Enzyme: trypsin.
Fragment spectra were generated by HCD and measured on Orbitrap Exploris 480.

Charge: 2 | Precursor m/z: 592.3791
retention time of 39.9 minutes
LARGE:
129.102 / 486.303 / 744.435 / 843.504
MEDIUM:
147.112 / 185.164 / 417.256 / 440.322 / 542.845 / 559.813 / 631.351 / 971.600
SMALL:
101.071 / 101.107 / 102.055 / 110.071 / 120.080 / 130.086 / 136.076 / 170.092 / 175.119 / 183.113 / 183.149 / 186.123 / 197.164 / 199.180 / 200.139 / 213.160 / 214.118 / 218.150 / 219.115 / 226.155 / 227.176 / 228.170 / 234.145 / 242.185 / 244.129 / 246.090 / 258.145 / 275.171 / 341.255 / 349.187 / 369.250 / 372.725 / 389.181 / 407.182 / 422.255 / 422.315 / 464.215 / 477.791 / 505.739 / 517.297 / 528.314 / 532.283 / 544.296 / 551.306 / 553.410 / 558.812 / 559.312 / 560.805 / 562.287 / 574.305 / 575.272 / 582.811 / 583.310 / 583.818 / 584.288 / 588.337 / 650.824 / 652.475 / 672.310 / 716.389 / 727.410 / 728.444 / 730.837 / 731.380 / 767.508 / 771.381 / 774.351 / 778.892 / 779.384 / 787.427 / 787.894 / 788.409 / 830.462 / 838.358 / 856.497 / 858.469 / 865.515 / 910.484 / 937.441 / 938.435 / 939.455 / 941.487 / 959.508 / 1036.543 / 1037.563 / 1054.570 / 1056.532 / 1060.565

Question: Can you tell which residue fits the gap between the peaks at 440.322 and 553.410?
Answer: Delta = 113.088; match: leucine or isoleucine (L/I) (residue mass 113.084).

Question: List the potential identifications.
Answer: VLKVLVDKNR - 0.99

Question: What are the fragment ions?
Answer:
175.119  y1
417.256  y3
532.283  y4
631.351  y5
744.435  y6
372.725  y6(2+)
843.504  y7
422.255  y7(2+)
971.600  y8
486.303  y8(2+)
542.845  y9(2+)
213.160  b2
341.255  b3
440.322  b4
553.410  b5
652.475  b6
767.508  b7
727.410  y6-17
477.791  y8-17(2+)
422.315  b4-18
185.164  a2
228.170  int. KV
242.185  int. LK
244.129  int. DK
101.107  imm(K)
Probably co-isolated: AKETFHTTAAQAGEIAK [z=3] - y1 147.112, b2 200.139, y2 218.150, y5 517.297, y6 588.337, y7 716.389, y8 787.427, y9 858.469, y11 1060.565